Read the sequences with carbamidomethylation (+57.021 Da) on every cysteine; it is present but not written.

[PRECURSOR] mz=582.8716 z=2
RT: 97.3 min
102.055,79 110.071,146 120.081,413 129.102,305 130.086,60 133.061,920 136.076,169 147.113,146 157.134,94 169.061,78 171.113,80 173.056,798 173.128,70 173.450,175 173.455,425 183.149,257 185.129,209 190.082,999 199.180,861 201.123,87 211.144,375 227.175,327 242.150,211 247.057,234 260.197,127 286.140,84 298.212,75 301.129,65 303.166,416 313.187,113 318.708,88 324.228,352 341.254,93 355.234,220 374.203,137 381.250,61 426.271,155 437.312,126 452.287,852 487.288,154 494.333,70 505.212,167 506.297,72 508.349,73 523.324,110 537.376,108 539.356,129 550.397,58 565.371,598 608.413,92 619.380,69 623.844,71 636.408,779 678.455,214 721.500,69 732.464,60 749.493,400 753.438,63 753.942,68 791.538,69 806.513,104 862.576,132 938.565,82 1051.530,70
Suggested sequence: IIPILQIALGN
Certainty: very high
PTMs: none; Monoisotopic mass: 1163.7278 Da; Matched intensity: 61%; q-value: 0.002; Species: Sulfurospirillum multivorans; Neutral mass: 1163.729 Da; Cleavage: one end was not made by the enzyme; Residues whose order the peaks leave open: none
Fragment ions: {"y1": 133.061, "y2": 190.082, "y3": 303.166, "y4": 374.203, "y5": 487.288, "y9": 938.565, "b2": 227.175, "b3": 324.228, "b4": 437.312, "b5": 550.397, "b6": 678.455, "b7": 791.538, "b8": 862.576, "y2-NH3": 173.056, "y3-NH3": 286.140, "a2": 199.180, "internal ALG": 242.150, "internal IAL": 298.212, "internal QIA": 313.187, "internal ILQ": 355.234, "internal LQIA": 426.271, "internal PILQ": 452.287, "internal PILQI": 565.371, "internal PILQIA": 636.408}

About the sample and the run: Organisms in this study: Sulfurospirillum multivorans and Sulfurospirillum cavolei NBRC 109482. Sample details: material: cells; extract: crude extract, short SDS gel cleanup. Protease: trypsin. MS instrument: Orbitrap Fusion | fragmentation: HCD.